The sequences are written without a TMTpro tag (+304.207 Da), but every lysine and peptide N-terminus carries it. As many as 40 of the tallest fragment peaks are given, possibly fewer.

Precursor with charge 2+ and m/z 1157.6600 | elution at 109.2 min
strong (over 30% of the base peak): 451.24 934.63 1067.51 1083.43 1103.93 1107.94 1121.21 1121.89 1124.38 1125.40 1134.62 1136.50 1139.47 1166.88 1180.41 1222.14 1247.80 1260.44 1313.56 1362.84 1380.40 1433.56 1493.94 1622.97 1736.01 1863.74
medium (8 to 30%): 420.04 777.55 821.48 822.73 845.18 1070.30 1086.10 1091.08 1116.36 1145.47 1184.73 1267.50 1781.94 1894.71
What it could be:
  DLGGGTFDISILEIQK (confidence 0.99)
Mods: only the fixed ones
Formula: C92[13C]14H174N20[15N]4O32
Calculated mass: 2313.3077 Da
Intensity explained: 39%
Cleavages seen: 11 of 15
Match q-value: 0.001
Taxon: Mus musculus
Termini: one end was not made by the enzyme
Order not shown by the fragments: G3-F7
Fragment assignments: 1067.51 is b8+; 1247.80 is y8+; 934.63 is y5+; 1622.97 is b13+; 1134.62 is y7+; 1736.01 is b14+; 451.24 is y1+; 1180.41 is b9+; 1362.84 is y9+; 1493.94 is b12+; 1267.50 is b10+; 1781.94 is y14+; 420.04 is b1+; 777.55 is a6+; 821.48 is y4+

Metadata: The analysed material came from Mus musculus. Cleaved with trypsin. For these measurements the instrument was Orbitrap Fusion Lumos and fragmentation was done by CID. Fragment masses are of low resolution, good to about 0.5 m/z.